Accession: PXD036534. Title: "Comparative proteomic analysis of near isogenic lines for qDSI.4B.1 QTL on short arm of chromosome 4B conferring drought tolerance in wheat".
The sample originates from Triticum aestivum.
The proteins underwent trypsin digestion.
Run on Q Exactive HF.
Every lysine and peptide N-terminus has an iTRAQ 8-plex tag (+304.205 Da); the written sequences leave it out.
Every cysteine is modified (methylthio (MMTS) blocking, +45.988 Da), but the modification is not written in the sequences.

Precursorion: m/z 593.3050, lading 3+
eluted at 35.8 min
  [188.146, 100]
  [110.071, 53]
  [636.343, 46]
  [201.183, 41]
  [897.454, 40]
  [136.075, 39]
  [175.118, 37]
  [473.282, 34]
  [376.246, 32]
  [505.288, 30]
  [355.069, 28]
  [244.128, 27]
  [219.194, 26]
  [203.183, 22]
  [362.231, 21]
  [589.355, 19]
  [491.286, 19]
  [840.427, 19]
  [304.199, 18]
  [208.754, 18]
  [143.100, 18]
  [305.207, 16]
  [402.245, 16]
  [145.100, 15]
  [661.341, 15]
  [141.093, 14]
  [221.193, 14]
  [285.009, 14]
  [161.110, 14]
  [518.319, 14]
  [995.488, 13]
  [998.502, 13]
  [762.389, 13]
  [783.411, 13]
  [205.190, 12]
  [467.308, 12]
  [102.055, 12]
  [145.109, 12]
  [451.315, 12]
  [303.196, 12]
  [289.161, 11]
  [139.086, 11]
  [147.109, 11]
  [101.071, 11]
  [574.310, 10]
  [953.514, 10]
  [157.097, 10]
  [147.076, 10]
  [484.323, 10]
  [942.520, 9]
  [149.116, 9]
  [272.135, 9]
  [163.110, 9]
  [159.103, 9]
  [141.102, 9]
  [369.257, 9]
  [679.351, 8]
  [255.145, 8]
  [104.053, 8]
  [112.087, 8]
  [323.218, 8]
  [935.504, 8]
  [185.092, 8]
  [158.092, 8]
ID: AESSTTGGFYAINR
Reliability: near certain, 99%
Runners-up: none
PTMs: only the fixed ones; Chemical formula: C70[13C]7H120N21[15N]O26; Cleavages seen: 12 of 13; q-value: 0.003; Measured neutral mass: 1776.893 Da; Specificity: one end was not made by the enzyme; Stretches of unproven order: none
Labelled peaks: y5 (636.343) | y8 (897.454) | Y immonium (136.075) | y1 (175.118) | y4 (473.282) | b1 (376.246) | b2 (505.288) | y7 (840.427) | y3 (402.245) | b4-H2O (661.341) | b8 (995.488) | y9 (998.502) | b5-H2O (762.389) | y6 (783.411) | E immonium (102.055) | y2 (289.161) | b3-H2O (574.310) | y2-NH3 (272.135) | b4 (679.351) | R-NH3 immonium (112.087) | y1-NH3 (158.092)